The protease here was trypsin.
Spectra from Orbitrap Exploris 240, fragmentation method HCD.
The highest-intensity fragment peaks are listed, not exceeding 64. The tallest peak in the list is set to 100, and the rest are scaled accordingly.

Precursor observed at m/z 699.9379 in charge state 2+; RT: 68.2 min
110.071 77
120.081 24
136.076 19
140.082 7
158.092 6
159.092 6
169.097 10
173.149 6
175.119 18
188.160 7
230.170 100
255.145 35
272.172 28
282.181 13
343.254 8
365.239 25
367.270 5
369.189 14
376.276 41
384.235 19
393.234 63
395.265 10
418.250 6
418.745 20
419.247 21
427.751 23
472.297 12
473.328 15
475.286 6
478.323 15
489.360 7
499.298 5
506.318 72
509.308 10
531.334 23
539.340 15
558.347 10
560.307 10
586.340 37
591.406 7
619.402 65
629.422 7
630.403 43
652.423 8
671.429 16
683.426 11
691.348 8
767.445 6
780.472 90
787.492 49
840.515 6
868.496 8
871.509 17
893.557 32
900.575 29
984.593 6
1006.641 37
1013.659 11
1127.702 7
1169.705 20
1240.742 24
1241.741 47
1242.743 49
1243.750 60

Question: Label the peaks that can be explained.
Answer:
y1 175.119
y2 272.172
y4 499.298
y6 683.426
y7 780.472
y8 893.557
y9 1006.641
b1 393.234
b2 506.318
b3 619.402
b5 787.492
b6 900.575
b7 1013.659
b8 1127.702
y1-NH3 158.092
y2-NH3 255.145
y3-NH3 369.189
a1 365.239
a2 478.323
a3 591.406
int PA 169.097
int LPA 282.181
int LLPA 395.265
int PAILN 509.308
imm Y 136.076
cleaved tag 230.170

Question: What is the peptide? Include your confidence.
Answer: (tmt)-YLLPAILNPR, probability 99%

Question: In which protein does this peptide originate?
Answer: von Willebrand factor A domain-containing protein 5A (Vwa5a, Q99KC8), residues 143 to 152.

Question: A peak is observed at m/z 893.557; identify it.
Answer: m/z 893.557 is labelled y8, which refers to the last 8 residues (LPAILNPR), charge 1+.

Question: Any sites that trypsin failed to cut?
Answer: It has none.